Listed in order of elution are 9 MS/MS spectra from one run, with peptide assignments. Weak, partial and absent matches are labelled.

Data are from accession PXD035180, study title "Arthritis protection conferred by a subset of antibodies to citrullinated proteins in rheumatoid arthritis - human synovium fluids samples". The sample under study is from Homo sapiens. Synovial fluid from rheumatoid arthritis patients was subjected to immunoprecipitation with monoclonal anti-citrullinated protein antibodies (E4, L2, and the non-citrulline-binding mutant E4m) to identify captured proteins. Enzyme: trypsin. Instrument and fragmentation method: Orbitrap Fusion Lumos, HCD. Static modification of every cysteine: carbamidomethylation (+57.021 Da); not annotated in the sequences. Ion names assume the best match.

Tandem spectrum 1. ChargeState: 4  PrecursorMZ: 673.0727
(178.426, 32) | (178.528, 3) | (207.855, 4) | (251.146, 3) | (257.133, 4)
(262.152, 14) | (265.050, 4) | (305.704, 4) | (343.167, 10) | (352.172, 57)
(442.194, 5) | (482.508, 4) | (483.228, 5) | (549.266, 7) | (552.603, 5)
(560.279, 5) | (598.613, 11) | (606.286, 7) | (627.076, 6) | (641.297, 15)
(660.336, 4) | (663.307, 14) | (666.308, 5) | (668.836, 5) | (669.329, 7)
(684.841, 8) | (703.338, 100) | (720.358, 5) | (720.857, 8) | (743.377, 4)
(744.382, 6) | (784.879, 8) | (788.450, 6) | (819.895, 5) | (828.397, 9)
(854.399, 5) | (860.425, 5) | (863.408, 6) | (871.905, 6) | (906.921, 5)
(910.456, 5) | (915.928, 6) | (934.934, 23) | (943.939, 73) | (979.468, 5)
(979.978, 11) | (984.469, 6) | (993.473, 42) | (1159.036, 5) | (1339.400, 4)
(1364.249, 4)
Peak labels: 262.152 y2, 343.167 y7-H2O++, 352.172 y7++, 442.194 PGTAD internal, 549.266 y5, 552.603 b13+++, 606.286 y6, 684.841 b10++, 703.338 y7, 720.358 b11++, 720.857 b11++ M+1, 784.879 b12++, 828.397 b13++, 871.905 b14++, 906.921 b15-NH3++, 934.934 b16-H2O++, 943.939 b16++, 984.469 b17-H2O++, 993.473 b17++
Peptide: HLRKYTYNYEAESSSGVPGTADSR picked at isotope +1 [90%]
PTMs: none
Chemical formula: C115H174N34O41
Intensity explained: 65%
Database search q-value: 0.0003

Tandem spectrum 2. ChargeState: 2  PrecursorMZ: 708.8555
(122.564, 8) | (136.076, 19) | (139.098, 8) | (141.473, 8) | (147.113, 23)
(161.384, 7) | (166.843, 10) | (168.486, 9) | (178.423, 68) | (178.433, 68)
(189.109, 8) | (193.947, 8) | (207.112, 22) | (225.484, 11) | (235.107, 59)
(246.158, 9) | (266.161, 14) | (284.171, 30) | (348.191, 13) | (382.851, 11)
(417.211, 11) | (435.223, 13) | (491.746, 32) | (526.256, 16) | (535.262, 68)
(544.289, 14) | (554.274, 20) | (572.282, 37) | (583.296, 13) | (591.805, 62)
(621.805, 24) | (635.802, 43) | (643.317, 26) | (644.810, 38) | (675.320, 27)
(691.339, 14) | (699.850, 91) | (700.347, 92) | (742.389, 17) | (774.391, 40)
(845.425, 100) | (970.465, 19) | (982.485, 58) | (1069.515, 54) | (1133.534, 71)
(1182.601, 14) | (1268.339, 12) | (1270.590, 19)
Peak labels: 136.076 Imm-Y, 147.113 y1, 207.112 a2, 235.107 b2, 266.161 y2-H2O, 284.171 y2, 348.191 b3, 417.211 b4-H2O, 435.223 b4, 491.746 y8++, 526.256 y9-H2O++, 535.262 y9++, 544.289 a5, 554.274 b5-H2O, 572.282 b5, 583.296 y10-NH3++, 591.805 y10++, 635.802 b11++, 643.317 b6, 675.320 y5, 699.850 parent-H2O++, 700.347 parent-NH3++, 742.389 b7, 774.391 y6, 845.425 y7, 970.465 b9, 982.485 y8, 1069.515 y9, 1133.534 b10, 1182.601 y10, 1270.590 b11
Peptide: YALSHAVNNYHK [99%]
PTMs: none
Chemical formula: C64H93N19O18
Intensity explained: 78%
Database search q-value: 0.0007

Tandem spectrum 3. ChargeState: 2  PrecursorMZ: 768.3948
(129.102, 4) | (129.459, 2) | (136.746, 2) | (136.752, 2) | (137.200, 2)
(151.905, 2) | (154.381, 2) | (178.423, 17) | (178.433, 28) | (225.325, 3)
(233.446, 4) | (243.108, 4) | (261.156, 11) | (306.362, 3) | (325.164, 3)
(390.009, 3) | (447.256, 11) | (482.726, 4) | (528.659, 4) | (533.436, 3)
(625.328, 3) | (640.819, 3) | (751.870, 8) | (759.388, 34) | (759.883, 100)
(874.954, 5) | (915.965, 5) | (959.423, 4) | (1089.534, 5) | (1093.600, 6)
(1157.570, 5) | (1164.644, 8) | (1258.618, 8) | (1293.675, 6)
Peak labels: 129.102 y1-H2O, 243.108 b2, 261.156 y2, 447.256 y4, 759.388 parent-H2O++, 759.883 parent-NH3++, 959.423 b8-NH3, 1089.534 b9, 1093.600 y9, 1164.644 y10, 1293.675 y11
Peptide: QNEANKYQISVNK [85%]
PTMs: none
Chemical formula: C65H106N20O23
Intensity explained: 61%
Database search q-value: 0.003

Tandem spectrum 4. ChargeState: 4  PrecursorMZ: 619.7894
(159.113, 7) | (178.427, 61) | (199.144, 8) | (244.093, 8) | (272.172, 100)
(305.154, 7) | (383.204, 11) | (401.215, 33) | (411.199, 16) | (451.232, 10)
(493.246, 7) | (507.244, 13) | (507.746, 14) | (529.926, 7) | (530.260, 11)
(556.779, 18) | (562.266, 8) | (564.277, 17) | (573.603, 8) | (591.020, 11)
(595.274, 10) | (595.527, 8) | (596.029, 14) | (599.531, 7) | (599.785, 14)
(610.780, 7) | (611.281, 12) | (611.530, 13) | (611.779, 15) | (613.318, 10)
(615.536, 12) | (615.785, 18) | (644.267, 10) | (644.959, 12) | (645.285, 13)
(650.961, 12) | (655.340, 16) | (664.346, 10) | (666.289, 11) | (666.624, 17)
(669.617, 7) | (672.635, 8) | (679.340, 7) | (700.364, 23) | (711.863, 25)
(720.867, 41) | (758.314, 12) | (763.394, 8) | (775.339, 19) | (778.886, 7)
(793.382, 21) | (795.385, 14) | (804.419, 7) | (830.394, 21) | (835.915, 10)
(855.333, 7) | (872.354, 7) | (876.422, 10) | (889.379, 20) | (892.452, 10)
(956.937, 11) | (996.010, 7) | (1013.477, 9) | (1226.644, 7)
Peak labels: 244.093 b2, 272.172 y2, 383.204 y3-H2O, 401.215 y3, 507.244 b8++, 507.746 b8++ M+1, 529.926 b13+++, 530.260 b13+++ M+1, 556.779 b9++, 564.277 y4, 613.318 b10++, 615.536 parent-NH3++++, 615.785 parent-NH3++++ M+1, 644.267 y5-NH3, 711.863 b12-H2O++, 720.867 b12++, 758.314 y6-NH3, 775.339 y6, 872.354 y7-NH3, 876.422 b7, 889.379 y7, 956.937 b16++, 1013.477 b8
Peptide: DQTIRFDHVITNM(ox)NNN(-nh3)YEPR [60%]; alternatively DQTIRFDHVITNM(ox)NN(-nh3)NYEPR [15%]
These differ only in where the modification sits.

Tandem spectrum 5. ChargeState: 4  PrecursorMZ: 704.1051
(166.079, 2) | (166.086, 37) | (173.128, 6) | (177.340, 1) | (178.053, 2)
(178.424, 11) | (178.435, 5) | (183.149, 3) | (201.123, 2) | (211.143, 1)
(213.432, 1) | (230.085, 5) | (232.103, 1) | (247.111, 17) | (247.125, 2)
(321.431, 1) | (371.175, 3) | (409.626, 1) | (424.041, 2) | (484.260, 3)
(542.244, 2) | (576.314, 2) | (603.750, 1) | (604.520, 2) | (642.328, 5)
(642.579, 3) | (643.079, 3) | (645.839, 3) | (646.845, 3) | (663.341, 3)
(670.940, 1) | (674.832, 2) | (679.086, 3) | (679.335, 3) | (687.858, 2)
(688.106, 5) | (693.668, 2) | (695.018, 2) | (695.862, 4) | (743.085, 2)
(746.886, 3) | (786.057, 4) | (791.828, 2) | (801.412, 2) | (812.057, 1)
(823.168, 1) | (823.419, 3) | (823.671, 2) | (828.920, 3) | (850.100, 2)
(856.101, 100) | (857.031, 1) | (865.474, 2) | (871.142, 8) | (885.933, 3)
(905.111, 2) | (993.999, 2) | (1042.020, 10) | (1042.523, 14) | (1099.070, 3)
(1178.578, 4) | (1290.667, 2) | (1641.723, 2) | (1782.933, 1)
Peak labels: 183.149 PI-CO internal, 211.143 PI internal, 247.111 b2, 371.175 PIC internal, 484.260 PICL internal, 642.328 y23++++, 642.579 y23++++ M+1, 646.845 y12++, 679.086 y24++++, 679.335 y24++++ M+1, 687.858 parent-CH4SO++++, 688.106 parent-CH4SO++++ M+1, 695.018 y19+++, 746.886 y14++, 786.057 y21+++, 856.101 y23+++, 885.933 y16++, 905.111 y24+++, 1042.020 y19++, 1042.523 y19++ M+1, 1178.578 y21++
Peptide: VM(ox)PICLPSKDYAEVGRVGYVSGWGR picked at isotope +1 [90%]
PTMs: oxidation on M2
Chemical formula: C125H194N34O36S2
Intensity explained: 58%
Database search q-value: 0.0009

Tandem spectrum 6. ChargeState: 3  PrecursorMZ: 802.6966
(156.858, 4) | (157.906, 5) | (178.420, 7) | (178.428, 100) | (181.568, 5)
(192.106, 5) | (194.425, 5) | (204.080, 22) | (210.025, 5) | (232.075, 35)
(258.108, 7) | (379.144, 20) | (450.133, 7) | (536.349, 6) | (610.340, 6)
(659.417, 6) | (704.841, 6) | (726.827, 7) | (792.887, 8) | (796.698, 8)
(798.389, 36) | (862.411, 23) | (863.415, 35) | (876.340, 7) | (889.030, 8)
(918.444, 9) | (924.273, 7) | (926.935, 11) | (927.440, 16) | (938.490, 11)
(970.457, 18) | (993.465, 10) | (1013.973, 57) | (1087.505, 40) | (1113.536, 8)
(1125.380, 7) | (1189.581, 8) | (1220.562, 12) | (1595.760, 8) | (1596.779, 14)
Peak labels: 204.080 a2, 232.075 b2, 258.108 QE internal, 379.144 b3, 798.389 y13++, 926.935 y15++, 927.440 y15++ M+1, 938.490 y8, 970.457 y16++, 1013.973 y17++, 1087.505 y18++, 1595.760 y13
Peptide: CAFSSQEPYFSYSGAFKCLR picked at isotope +1 [90%]
PTMs: only the fixed ones
Chemical formula: C108H153N27O32S2
Intensity explained: 45%
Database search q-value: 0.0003

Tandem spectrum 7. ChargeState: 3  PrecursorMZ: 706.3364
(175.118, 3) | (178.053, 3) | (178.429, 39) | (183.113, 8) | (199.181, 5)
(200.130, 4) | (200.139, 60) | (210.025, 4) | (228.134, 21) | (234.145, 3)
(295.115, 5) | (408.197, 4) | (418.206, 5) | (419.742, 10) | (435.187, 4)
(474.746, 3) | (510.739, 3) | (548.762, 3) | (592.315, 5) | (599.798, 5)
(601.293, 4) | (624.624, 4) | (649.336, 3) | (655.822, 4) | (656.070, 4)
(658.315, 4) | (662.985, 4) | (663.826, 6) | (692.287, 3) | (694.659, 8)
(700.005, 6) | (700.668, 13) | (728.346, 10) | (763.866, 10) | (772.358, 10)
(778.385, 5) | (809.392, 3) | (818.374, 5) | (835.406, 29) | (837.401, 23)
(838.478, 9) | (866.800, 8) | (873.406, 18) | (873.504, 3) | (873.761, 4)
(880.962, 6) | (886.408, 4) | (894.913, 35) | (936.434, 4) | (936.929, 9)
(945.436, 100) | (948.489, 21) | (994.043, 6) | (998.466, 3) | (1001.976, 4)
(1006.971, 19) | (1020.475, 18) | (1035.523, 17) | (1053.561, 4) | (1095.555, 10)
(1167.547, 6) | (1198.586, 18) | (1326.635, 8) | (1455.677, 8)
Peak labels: 175.118 y1, 200.139 a2, 228.134 b2, 418.206 y6++, 435.187 TDFA internal, 474.746 y7++, 592.315 y4, 599.798 y9++, 663.826 y10++, 728.346 y11++, 763.866 y12++, 818.374 y6-NH3, 835.406 y6, 837.401 y13++, 894.913 y14++, 936.434 y15-H2O++, 936.929 y15-NH3++, 945.436 y15++, 948.489 y7, 1001.976 y16++, 1035.523 y8, 1198.586 y9, 1326.635 y10, 1455.677 y11
Peptide: NLTDFAEQYSIQDW(diox)AKR [85%]
PTMs: dioxidation on W14
Chemical formula: C93H137N25O32
Intensity explained: 59%
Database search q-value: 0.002

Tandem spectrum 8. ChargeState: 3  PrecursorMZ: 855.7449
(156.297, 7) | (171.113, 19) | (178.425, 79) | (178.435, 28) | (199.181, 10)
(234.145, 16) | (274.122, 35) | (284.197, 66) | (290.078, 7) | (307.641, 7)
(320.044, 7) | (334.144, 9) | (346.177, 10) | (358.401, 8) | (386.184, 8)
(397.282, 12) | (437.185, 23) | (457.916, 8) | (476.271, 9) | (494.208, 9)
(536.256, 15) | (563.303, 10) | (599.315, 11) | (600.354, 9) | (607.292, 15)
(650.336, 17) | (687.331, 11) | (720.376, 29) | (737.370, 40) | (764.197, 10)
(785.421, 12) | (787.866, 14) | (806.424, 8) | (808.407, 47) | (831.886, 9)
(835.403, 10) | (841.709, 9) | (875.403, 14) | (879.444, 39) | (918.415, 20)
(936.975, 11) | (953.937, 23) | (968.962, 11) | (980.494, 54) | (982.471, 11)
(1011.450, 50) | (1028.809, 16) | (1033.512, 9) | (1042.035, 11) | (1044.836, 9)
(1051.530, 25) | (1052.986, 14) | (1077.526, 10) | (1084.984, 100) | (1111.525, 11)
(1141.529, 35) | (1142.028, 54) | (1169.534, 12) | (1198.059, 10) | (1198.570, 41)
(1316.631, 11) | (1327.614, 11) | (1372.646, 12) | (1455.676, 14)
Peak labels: 171.113 b2, 234.145 y2, 284.197 b3, 397.282 b4, 599.315 y5, 785.421 y7, 787.866 y14++, 918.415 y17++, 953.937 y18++, 1011.450 y19++, 1052.986 y20-CH4SO++, 1084.984 y20++, 1141.529 y21++, 1142.028 y21++ M+1, 1198.059 y22++, 1372.646 y13
Peptide: GLLIFDASSSW(ox)GPQM(ox)SASVHLDSK [35%]

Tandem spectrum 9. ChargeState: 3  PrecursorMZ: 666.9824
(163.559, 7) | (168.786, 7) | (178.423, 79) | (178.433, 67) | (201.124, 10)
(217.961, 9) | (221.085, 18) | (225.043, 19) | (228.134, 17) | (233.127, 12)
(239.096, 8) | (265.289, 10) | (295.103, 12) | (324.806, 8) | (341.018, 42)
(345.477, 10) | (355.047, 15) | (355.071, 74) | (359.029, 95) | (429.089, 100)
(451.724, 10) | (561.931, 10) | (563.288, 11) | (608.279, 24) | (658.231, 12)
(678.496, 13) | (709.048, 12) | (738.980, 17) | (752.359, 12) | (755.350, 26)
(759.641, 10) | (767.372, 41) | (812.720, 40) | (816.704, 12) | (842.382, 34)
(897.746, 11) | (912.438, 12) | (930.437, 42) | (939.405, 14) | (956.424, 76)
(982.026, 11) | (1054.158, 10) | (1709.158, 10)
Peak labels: 608.279 y4, 755.350 y5, 767.372 b7, 842.382 y6, 930.437 b8, 939.405 y7-NH3, 956.424 y7
Peptide: LPQQANDYLNSFNW(kyn)ER [35%]